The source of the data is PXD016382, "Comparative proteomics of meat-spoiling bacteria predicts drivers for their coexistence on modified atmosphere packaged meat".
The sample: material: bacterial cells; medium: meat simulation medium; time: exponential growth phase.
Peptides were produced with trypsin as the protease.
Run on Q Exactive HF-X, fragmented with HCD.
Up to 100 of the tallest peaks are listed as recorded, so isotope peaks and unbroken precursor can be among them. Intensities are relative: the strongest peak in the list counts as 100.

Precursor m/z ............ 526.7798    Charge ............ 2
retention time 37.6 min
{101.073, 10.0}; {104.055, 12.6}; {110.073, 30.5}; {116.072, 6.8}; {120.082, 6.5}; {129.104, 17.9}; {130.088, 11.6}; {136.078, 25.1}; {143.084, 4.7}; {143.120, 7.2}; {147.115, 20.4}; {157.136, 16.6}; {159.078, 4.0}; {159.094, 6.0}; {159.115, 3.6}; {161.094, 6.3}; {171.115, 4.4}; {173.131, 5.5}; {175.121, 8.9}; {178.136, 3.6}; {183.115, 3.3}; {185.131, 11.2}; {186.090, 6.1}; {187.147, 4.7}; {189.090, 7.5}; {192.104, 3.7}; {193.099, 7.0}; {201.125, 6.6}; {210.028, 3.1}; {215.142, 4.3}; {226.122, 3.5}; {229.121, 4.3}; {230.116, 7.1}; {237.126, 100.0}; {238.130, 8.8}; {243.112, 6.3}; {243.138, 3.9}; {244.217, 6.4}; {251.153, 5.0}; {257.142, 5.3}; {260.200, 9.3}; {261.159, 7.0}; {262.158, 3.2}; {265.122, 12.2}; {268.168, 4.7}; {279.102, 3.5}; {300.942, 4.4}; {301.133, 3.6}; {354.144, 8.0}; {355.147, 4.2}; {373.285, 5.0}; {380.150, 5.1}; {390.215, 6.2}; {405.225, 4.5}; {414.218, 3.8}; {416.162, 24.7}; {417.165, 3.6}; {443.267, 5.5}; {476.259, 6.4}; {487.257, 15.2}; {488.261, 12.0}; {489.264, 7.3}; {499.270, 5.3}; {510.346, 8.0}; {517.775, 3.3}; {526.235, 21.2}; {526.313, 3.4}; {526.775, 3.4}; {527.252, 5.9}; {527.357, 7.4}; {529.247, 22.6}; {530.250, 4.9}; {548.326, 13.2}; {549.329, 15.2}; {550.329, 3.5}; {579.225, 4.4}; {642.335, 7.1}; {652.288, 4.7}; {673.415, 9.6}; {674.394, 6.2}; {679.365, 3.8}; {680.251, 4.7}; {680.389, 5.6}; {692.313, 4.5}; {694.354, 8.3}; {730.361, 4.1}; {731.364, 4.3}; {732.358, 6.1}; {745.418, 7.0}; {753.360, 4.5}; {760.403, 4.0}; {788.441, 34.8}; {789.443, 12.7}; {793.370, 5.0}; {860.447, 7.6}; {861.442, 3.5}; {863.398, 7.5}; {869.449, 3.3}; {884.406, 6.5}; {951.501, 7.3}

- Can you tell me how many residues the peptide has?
  Peptide length = 8 residues.

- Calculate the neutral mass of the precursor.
  A neutral mass of 1051.545 Da follows from (m/z − 1.00728) × 2.

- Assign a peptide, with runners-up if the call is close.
  TYDYHIIK [99%]

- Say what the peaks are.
  a2	237.126
y6	788.441
imm. H	110.073
imm. Y	136.078
internal DYH	416.162
internal DYHI	529.247
y1	147.115
y1-H2O	129.104
y6 iso1	789.443
b2	265.122
y1-NH3	130.088
y5	673.415
y2	260.200
a2 iso1	238.130
y4	510.346
y7	951.501
y7++	476.259
b3	380.150
y3	373.285
internal DYHI iso1	530.250
internal YDYH	579.225
internal YHI	414.218
internal DYH iso1	417.165
parent-H2O++	517.775

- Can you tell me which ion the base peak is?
  m/z 237.126, ion a2, the first 2 residues (TY), charge 1+, minus CO.